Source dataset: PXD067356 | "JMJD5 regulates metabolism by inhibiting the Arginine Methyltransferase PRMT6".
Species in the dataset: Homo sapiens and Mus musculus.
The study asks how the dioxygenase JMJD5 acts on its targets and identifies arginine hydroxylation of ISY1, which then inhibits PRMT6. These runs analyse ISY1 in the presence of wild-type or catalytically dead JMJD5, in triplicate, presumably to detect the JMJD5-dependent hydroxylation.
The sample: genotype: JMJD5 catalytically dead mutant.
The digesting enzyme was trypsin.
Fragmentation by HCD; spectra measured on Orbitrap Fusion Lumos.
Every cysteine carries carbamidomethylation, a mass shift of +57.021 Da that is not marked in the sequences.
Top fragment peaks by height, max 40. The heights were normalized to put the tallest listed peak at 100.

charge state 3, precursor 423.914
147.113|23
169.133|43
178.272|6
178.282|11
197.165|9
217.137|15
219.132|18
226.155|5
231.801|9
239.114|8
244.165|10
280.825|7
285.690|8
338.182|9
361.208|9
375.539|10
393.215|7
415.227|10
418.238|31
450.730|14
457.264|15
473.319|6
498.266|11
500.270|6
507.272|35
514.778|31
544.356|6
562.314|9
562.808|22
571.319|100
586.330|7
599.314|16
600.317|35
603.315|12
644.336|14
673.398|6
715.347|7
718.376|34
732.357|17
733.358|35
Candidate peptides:
* KIDRIPERDK - 0.99
Monoisotopic mass: 1268.7201 Da; Bond coverage: 6 of 9; Measured neutral mass: 1268.720 Da; Stretches of unproven order: R4-I5, P6-E7, R8-D9
Annotation: 147.113 y1, 418.238 y3, 644.336 y5, 457.264 y7++, 514.778 y8++, 571.319 y9++, 562.314 b9++, 562.808 y9-NH3++